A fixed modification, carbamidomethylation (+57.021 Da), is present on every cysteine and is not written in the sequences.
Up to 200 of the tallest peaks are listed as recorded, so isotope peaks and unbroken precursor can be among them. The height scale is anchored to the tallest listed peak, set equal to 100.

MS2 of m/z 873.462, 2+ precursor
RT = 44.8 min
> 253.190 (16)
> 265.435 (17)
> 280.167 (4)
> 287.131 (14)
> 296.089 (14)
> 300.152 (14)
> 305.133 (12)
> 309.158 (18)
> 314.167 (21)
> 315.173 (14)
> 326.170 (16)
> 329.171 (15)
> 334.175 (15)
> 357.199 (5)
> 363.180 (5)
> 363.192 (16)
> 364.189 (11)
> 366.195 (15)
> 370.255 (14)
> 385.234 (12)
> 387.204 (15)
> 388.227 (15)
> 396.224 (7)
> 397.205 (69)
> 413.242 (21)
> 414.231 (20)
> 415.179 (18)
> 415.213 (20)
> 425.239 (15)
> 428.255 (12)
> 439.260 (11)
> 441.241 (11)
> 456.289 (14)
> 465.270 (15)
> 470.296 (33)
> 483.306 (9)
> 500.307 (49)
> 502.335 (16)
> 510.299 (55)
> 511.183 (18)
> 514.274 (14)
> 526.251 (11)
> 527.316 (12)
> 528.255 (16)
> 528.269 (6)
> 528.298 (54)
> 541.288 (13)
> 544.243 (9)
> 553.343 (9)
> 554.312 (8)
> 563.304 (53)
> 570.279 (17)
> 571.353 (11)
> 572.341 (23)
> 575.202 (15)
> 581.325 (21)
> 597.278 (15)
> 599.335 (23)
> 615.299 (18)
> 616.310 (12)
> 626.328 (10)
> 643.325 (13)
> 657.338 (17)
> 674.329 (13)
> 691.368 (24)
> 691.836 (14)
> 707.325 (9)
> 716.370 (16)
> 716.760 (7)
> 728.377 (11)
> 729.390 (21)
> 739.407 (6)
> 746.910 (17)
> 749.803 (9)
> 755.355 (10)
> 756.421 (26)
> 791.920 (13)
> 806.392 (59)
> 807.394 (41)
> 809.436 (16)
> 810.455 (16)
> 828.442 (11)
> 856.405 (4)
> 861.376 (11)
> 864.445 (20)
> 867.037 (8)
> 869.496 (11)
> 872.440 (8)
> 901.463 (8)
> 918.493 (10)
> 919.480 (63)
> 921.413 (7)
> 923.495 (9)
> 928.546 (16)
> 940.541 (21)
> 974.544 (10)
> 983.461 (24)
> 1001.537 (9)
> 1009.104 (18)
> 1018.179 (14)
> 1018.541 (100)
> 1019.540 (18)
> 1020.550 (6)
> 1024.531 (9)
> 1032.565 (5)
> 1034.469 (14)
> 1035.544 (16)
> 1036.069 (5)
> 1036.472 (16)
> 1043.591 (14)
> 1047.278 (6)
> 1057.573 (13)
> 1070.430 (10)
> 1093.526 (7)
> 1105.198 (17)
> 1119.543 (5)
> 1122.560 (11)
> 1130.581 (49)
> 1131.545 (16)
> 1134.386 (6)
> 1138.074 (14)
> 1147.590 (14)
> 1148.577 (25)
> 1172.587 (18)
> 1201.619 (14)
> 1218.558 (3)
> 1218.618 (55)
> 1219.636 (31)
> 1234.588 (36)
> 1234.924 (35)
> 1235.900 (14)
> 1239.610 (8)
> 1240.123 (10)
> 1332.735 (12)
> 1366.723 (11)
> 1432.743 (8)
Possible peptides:
- LAQ(deam)TLAEVIDQSISEK, probability 95%
Mods: deamidation on Q3 | Calculated mass: 1744.9095 Da | Explained intensity: 39% | Protein: Glutamate dehydrogenase/leucine dehydrogenase (CCNA_02164, A0A0H3CBC2) | Location: 318-333 | Species: Caulobacter vibrioides | Measured neutral mass: 1744.909 Da | Residues the ladder does not order: L1-Q3, S12-I13, S14-K16
Explained peaks:
363.19 y3
563.30 y5
691.37 y6
806.39 y7
919.48 y8
1018.54 y9
1147.59 y10
1218.62 y11
1432.74 y13
314.17 b3
415.21 b4
528.30 b5
599.34 b6
728.38 b7
940.54 b9
674.33 y6-NH3
901.46 y8-H2O
1201.62 y11-NH3
657.34 y12-H2O^2
397.21 b4-H2O
510.30 b5-H2O
581.33 b6-H2O
809.44 b8-H2O
923.50 b9-NH3
1366.72 b13-NH3
500.31 a5
864.45 prec-H2O^2
413.24 internal LAEV
807.39 y7+i
1019.54 y9+i
1020.55 y9+2i

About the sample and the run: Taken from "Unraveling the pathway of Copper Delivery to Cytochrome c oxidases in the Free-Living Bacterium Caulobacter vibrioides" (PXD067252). In terms of species, the sample is from Caulobacter vibrioides NA1000. Experimental condition: strain: NA1000; material: whole cells. Digestion of the proteins employed trypsin. Which instrument? timsTOF Pro.